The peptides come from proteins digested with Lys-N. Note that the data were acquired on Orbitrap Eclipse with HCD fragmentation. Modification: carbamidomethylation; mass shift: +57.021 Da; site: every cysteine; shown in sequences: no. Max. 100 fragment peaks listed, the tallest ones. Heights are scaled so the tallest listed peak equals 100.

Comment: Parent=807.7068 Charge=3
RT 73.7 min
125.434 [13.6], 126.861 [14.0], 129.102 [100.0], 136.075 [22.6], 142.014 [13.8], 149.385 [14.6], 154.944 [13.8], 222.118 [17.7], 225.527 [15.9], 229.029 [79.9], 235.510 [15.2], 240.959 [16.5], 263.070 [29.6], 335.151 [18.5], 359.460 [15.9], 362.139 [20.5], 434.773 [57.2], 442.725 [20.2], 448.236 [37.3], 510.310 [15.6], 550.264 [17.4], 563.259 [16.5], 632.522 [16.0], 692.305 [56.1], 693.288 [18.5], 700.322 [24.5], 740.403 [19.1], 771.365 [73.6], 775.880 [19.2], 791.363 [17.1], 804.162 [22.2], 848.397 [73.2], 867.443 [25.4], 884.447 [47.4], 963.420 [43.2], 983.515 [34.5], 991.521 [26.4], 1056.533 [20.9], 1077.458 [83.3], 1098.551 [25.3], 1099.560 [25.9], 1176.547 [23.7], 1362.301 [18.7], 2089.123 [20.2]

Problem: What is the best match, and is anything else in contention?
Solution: KDQQEAALVDM[Oxidation]VNDGVEDLRC
Match probability: 0.99
Lower-ranked matches: none

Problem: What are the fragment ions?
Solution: [(335.151, "y2"), (448.236, "y3"), (563.259, "y4"), (692.305, "y5"), (791.363, "y6"), (848.397, "y7"), (963.420, "y8"), (1077.458, "y9"), (1176.547, "y10"), (700.322, "b6"), (771.365, "b7"), (884.447, "b8"), (442.725, "b8++"), (983.515, "b9"), (1098.551, "b10"), (263.070, "DM[Oxidation] internal"), (362.139, "VDM[Oxidation] internal"), (1099.560, "b10 isotope")]

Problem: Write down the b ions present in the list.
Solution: b6, b7, b8, b9 and b10.

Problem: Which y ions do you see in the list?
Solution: y2, y3, y4, y5, y6, y7, y8, y9 and y10.